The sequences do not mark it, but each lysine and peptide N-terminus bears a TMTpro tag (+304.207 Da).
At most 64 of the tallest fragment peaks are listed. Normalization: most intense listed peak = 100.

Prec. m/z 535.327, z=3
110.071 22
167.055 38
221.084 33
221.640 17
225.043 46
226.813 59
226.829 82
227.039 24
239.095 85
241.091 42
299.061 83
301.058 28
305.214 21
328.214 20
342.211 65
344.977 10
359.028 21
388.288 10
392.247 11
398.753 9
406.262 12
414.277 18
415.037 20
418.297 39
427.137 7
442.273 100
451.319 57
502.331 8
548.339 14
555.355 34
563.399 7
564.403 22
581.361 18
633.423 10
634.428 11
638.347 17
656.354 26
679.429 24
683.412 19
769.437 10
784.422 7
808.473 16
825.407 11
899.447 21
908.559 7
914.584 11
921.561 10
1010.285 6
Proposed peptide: HIQLEDLK
Confidence: 99%
Close rivals: nothing close
Share of listed intensity explained: 34%; Bonds covered: 7 of 7; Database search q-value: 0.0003; From protein: Pyridoxine 5'-phosphate synthase (pdxJ, Q3V7R4); Position in protein: 55-62; Neutral mass: 1602.959 Da; Residues whose order the peaks leave open: none
Labelled peaks: [(110.071, "imm H"), (221.640, "b1 2+"), (305.214, "tag ion"), (342.211, "b3 2+"), (398.753, "b4 2+"), (414.277, "a1"), (442.273, "b1"), (451.319, "y1"), (555.355, "b2"), (564.403, "y2"), (679.429, "y3"), (683.412, "b3"), (808.473, "y4"), (921.561, "y5")]

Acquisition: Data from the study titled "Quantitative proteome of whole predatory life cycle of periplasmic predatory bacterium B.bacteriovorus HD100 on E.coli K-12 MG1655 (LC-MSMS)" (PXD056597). The biological material was derived from Bdellovibrio bacteriovorus HD100. The sample: strain: HD100 and K-12 MG1655; material: cell pellet; genotype: wild type; medium: Ca/HEPES buffer. Protein digestion was performed with trypsin. Mass spectrometer: Orbitrap Fusion Lumos.